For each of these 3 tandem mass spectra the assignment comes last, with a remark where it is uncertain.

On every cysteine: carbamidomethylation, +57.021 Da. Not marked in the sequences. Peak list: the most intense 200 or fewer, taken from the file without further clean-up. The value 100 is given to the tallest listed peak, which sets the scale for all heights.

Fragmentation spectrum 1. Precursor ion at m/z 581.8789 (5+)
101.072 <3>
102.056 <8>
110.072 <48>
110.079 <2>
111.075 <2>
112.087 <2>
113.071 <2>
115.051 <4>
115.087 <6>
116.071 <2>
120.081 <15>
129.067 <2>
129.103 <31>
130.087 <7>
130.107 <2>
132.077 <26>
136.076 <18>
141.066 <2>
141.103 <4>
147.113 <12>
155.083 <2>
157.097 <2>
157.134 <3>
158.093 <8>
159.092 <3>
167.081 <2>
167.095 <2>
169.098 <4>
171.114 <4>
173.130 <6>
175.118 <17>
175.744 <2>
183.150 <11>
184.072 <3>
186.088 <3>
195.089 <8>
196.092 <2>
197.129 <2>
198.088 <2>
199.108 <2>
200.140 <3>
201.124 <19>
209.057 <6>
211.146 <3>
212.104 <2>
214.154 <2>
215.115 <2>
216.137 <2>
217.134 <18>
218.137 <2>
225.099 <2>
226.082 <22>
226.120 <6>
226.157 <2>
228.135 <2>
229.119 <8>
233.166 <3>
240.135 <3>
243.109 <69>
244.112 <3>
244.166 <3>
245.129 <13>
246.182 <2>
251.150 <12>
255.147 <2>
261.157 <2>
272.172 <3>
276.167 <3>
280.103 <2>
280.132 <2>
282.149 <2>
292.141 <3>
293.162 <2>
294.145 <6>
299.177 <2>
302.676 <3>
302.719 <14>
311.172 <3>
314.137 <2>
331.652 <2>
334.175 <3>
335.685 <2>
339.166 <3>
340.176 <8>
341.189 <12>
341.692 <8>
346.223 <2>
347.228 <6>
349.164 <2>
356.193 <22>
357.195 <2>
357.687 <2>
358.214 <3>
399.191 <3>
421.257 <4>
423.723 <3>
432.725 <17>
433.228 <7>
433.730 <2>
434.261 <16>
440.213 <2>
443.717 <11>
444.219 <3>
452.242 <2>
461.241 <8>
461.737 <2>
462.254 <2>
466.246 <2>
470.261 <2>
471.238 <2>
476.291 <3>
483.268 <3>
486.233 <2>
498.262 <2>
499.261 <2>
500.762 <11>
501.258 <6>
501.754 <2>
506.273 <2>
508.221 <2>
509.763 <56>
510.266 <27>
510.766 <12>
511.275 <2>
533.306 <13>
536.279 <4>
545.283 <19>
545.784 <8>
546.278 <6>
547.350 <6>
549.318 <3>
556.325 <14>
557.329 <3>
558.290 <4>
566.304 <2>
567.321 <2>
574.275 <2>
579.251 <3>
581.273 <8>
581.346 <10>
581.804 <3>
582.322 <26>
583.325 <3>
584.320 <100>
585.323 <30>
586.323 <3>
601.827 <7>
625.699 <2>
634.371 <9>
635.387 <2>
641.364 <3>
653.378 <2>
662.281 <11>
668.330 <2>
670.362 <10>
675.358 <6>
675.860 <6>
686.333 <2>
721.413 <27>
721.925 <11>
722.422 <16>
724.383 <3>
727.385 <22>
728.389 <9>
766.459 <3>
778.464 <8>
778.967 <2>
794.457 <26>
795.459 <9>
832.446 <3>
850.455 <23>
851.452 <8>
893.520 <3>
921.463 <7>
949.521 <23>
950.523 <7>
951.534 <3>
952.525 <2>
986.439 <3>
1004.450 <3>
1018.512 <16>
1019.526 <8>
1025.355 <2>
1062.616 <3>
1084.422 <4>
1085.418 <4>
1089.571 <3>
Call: no reliable match

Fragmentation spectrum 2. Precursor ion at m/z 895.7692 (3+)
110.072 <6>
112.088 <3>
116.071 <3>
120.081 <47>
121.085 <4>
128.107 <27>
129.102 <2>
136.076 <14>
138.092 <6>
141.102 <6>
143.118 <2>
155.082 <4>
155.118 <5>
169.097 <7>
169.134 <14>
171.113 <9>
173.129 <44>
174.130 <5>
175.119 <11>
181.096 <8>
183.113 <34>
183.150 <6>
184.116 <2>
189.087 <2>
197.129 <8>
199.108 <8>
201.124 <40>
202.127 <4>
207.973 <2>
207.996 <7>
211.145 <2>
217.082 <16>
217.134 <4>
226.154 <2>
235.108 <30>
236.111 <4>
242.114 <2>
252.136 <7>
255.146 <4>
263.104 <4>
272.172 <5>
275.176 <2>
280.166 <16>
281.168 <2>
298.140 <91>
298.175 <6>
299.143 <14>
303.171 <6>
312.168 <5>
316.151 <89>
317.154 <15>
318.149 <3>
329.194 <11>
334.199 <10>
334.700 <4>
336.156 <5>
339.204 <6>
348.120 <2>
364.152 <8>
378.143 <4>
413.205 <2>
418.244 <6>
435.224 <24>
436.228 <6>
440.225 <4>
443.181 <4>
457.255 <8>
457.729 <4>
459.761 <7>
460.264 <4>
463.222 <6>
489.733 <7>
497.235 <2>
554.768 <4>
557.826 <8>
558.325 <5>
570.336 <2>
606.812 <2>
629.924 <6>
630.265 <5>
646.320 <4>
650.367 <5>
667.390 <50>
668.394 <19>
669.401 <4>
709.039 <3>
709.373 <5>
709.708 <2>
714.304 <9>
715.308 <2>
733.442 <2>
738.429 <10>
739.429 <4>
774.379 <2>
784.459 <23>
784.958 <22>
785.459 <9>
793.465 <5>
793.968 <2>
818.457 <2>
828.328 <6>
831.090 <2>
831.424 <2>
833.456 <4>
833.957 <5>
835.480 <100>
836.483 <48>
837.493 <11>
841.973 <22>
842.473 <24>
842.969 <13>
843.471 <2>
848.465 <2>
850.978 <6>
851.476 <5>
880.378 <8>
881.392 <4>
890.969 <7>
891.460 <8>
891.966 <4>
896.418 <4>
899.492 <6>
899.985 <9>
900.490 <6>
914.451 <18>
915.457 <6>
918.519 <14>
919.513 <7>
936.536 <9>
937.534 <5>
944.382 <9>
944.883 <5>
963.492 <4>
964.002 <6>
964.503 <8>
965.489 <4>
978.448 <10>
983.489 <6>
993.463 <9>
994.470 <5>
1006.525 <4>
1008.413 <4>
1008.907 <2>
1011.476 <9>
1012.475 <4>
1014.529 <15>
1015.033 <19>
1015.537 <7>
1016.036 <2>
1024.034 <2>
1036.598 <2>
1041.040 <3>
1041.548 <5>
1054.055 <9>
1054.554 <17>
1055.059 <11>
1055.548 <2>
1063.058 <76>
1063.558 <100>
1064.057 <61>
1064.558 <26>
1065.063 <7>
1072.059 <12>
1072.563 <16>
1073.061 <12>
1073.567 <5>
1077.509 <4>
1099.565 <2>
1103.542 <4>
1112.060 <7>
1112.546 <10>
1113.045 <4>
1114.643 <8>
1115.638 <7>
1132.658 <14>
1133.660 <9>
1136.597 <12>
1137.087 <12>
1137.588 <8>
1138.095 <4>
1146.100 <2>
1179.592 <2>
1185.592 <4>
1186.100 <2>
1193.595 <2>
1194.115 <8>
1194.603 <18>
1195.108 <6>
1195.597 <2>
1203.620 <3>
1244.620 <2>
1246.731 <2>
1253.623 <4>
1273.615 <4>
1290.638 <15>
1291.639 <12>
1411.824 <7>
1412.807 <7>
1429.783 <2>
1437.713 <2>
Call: VTDFPTEDDRPSLPVT[+79.9663]PAPIQGPR (0.60); VTDFPTEDDRPS[+79.9663]LPVTPAPIQGPR (0.35)
Interpreted peaks for the first candidate: 112.088 -> immonium R-NH3 | 120.081 -> immonium F | 121.085 -> immonium F iso1 | 141.102 -> int. PA-CO | 155.082 -> int. GP | 169.097 -> int. PA | 169.134 -> int. PV-CO | 171.113 -> int. PT-CO | 173.129 -> a2+ | 174.130 -> a2+ iso1 | 175.119 -> y1+ | 181.096 -> int. PT-H2O | 183.113 -> b2-H2O+ | 183.150 -> int. LP-CO | 184.116 -> b2-H2O+ iso1 | 189.087 -> int. TD-CO | 197.129 -> int. PV | 199.108 -> int. PT | 201.124 -> b2+ | 202.127 -> b2+ iso1 | 211.145 -> int. LP | 217.082 -> int. TD | 235.108 -> int. DF-CO | 236.111 -> int. DF-CO iso1 | 255.146 -> y2-NH3+ | 263.104 -> int. DF | 272.172 -> y2+ | 280.166 -> int. PSL-H2O | 281.168 -> int. PSL-H2O iso1 | 298.140 -> b3-H2O+ | 298.175 -> int. PSL | 299.143 -> b3-H2O+ iso1 | 312.168 -> y3-NH3+ | 316.151 -> b3+ | 317.154 -> b3+ iso1 | 329.194 -> y3+ | 334.199 -> y6++ | 334.700 -> y6++ iso1 | 339.204 -> int. PIQ | 364.152 -> int. TDF | 378.143 -> int. PVT[+79.9663] | 418.244 -> y8++ | 435.224 -> a4+ | 436.228 -> a4+ iso1 | 440.225 -> y4-NH3+ | 443.181 -> int. PTED | 457.255 -> y4+ | 459.761 -> y9-H3PO4++ | 460.264 -> y9-H3PO4++ iso1 | 463.222 -> b4+ | 557.826 -> y11-H3PO4++ | 558.325 -> y11-H3PO4++ iso1 | 570.336 -> y5+ | 606.812 -> y11++ | 650.367 -> y6-NH3+ | 667.390 -> y6+ | 668.394 -> y6+ iso1 | 669.401 -> y6+ iso2 | 714.304 -> int. PTEDDR | 715.308 -> int. PTEDDR iso1 | 738.429 -> y7+ | 739.429 -> y7+ iso1 | 784.459 -> y15-H3PO4++ | 784.958 -> y15-H3PO4++ iso1 | 785.459 -> y15-H3PO4++ iso2 | 818.457 -> y8-NH3+ | 833.456 -> y15++ | 833.957 -> y15++ iso1 | 835.480 -> y8+ | 836.483 -> y8+ iso1 | 837.493 -> y8+ iso2 | 841.973 -> y16-H3PO4++ | 842.473 -> y16-H3PO4++ iso1 | 842.969 -> y16-H3PO4++ iso2 | 843.471 -> y16-H3PO4++ iso3 | 890.969 -> y16++ | 891.460 -> y16++ iso1 | 891.966 -> y16++ iso2 | 899.492 -> y17-H3PO4++ | 899.985 -> y17-H3PO4++ iso1 | 900.490 -> y17-H3PO4++ iso2 | 918.519 -> y9-H3PO4+ | 919.513 -> y9-H3PO4+ iso1 | 964.002 -> y18-H3PO4++ | 964.503 -> y18-H3PO4++ iso1 | 1014.529 -> y19-H3PO4++ | 1015.033 -> y19-H3PO4++ iso1 | 1015.537 -> y19-H3PO4++ iso2 | 1016.036 -> y19-H3PO4++ iso3 | 1063.058 -> y20-H3PO4++ | 1063.558 -> y20-H3PO4++ iso1 | 1064.057 -> y20-H3PO4++ iso2 | 1064.558 -> y20-H3PO4++ iso3 | 1103.542 -> y20-NH3++ | 1112.060 -> y20++ | 1112.546 -> y20++ iso1 | 1113.045 -> y20++ iso2 | 1114.643 -> y11-H3PO4+ | 1115.638 -> y11-H3PO4+ iso1 | 1136.597 -> y21-H3PO4++ | 1137.087 -> y21-H3PO4++ iso1 | 1137.588 -> y21-H3PO4++ iso2 | 1138.095 -> y21-H3PO4++ iso3 | 1185.592 -> y21++ | 1186.100 -> y21++ iso1 | 1194.115 -> y22-H3PO4++ | 1194.603 -> y11-H2O+ | 1195.597 -> y11-H2O+ iso1 | 1244.620 -> y23-H3PO4++ | 1411.824 -> y14-H3PO4+ | 1412.807 -> y14-H3PO4+ iso1

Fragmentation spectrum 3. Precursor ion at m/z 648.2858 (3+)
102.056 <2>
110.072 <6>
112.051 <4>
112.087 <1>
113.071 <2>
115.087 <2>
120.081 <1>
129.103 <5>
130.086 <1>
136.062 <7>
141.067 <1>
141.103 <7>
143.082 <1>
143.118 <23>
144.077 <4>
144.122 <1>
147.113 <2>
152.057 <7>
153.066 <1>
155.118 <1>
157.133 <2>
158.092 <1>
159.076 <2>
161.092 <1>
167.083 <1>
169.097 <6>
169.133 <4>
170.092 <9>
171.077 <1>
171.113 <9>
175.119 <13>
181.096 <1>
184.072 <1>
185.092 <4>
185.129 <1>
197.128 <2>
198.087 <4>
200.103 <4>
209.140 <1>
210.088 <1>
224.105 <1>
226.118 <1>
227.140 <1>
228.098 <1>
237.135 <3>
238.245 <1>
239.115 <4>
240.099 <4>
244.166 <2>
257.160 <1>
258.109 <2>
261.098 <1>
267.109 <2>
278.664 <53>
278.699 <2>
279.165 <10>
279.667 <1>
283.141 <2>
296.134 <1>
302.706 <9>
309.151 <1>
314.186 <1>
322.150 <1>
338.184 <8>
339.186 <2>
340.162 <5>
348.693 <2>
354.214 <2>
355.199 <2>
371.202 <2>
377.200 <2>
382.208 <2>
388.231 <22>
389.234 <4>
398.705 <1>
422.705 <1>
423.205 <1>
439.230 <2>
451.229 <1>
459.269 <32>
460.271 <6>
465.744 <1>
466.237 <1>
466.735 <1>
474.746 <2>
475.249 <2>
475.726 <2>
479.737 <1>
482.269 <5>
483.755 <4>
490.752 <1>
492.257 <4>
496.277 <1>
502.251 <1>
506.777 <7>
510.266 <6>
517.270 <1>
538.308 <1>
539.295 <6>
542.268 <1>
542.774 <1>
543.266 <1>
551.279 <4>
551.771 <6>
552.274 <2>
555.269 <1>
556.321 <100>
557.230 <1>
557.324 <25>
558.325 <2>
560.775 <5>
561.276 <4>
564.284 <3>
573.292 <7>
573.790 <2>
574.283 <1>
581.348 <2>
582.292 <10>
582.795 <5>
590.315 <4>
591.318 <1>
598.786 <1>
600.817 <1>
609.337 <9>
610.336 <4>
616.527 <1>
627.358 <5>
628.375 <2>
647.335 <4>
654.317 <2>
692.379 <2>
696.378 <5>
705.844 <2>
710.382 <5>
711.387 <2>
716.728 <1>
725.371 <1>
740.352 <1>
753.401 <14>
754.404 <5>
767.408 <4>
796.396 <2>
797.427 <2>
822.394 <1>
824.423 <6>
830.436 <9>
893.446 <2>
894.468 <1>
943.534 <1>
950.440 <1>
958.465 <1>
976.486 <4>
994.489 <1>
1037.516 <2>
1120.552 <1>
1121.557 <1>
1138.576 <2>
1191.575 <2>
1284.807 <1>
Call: GLTTHVTGGS[+79.9663]TGS[+79.9663]APAGGVR (0.75); GLTTHVTGGST[+79.9663]GS[+79.9663]APAGGVR (0.20)
Interpreted peaks for the first candidate: 110.072 -> immonium H | 112.087 -> immonium R-NH3 | 141.067 -> int. TG-H2O | 141.103 -> int. AP-CO | 143.118 -> a2+ | 144.122 -> a2+ iso1 | 158.092 -> y1-NH3+ | 159.076 -> int. TG | 169.097 -> int. AP | 171.113 -> b2+ | 175.119 -> y1+ | 209.140 -> int. HV-CO | 226.118 -> int. PAG | 237.135 -> int. HV | 239.115 -> int. TH | 244.166 -> a3+ | 257.160 -> y2-NH3+ | 278.664 -> y6++ | 279.165 -> y6++ iso1 | 279.667 -> y6++ iso2 | 283.141 -> int. PAGG | 314.186 -> y7++ | 322.150 -> int. TTH-H2O | 338.184 -> int. THV | 339.186 -> int. THV iso1 | 340.162 -> int. TTH | 348.693 -> y8-H3PO4++ | 355.199 -> b4-H2O+ | 371.202 -> y4-NH3+ | 377.200 -> y9-H3PO4++ | 382.208 -> int. PAGGV | 388.231 -> y4+ | 389.234 -> y4+ iso1 | 439.230 -> int. TTHV | 459.269 -> y5+ | 460.271 -> y5+ iso1 | 482.269 -> a5+ | 492.257 -> b5-H2O+ | 510.266 -> b5+ | 539.295 -> y6-NH3+ | 556.321 -> y6+ | 557.324 -> y6+ iso1 | 558.325 -> y6+ iso2 | 581.348 -> a6+ | 609.337 -> b6+ | 610.336 -> b6+ iso1 | 627.358 -> y7+ | 692.379 -> b7-H2O+ | 696.378 -> y8-H3PO4+ | 710.382 -> b7+ | 711.387 -> b7+ iso1 | 753.401 -> y9-H3PO4+ | 754.404 -> y9-H3PO4+ iso1 | 767.408 -> b8+ | 824.423 -> b9+ | 893.446 -> b10-H3PO4+ | 994.489 -> b11-H3PO4+

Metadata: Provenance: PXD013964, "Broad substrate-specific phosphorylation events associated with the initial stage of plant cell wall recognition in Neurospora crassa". Source species: Neurospora crassa. MS used: Q Exactive.